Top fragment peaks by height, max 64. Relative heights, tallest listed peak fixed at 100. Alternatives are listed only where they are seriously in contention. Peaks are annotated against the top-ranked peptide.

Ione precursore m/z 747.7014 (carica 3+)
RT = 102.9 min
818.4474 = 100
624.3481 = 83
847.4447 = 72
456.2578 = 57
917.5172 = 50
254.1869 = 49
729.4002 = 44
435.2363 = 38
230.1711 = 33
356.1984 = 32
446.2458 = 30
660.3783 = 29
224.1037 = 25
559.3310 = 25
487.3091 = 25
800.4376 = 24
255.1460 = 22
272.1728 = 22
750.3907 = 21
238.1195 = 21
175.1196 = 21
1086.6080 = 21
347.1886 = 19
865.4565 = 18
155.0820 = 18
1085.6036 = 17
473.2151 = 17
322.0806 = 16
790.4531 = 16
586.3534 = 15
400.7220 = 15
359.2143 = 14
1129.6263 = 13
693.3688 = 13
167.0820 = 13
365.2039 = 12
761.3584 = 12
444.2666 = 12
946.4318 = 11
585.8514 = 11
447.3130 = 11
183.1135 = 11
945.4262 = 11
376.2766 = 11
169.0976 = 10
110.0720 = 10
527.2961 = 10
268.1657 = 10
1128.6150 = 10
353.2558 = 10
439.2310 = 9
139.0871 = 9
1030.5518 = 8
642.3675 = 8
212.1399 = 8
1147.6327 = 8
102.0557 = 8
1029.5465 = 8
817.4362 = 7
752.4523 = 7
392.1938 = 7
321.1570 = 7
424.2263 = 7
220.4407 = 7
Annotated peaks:
  818.4474 b6
  624.3481 y6
  847.4447 y9-H3PO4
  456.2578 y4
  917.5172 b7
  729.4002 b5-H2O
  230.1711 whole tag
  446.2458 b2
  660.3783 b4
  559.3310 b3
  800.4376 b6-H2O
  255.1460 y2-NH3
  272.1728 y2
  750.3907 y8-H3PO4
  175.1196 y1
  1086.6080 b9-H3PO4 M+1
  347.1886 y7-H3PO4++
  155.0820 int PG
  1085.6036 b9-H3PO4
  473.2151 y9++
  322.0806 int PGS[Phospho]
  790.4531 a6
  359.2143 b1
  693.3688 y7-H3PO4
  946.4318 y9 M+1
  945.4262 y9
  169.0976 int PA
  527.2961 y5
  268.1657 int LPG
  439.2310 y4-NH3
  642.3675 b4-H2O
  102.0557 Imm-E
  424.2263 y9-H3PO4++
Best hit: [TMT6plex]-ESITSAVVS[Phospho]LPGS[Phospho]PAPSPR (high, 99%)
Molecular formula: C88[13C]4H156N23[15N]O36P2 | Theoretical neutral mass: 2240.0694 Da | Mass error: +5.8 ppm | Protein: Formin-2 (Fmn2, Q9JL04) | Protein positions: 365-383 | Precursor neutral mass: 2240.082 Da | Order not shown by the fragments: S5-A6, V8-L10, P11-S13, P16-S17

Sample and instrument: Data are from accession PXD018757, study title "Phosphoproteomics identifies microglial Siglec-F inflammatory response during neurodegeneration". Material from Mus musculus was analysed. Experimental condition: method: TMT labelled, phosphopeptide enrichment, LC-MS/MS. Proteolysis: trypsin. Which fragmentation method? HCD.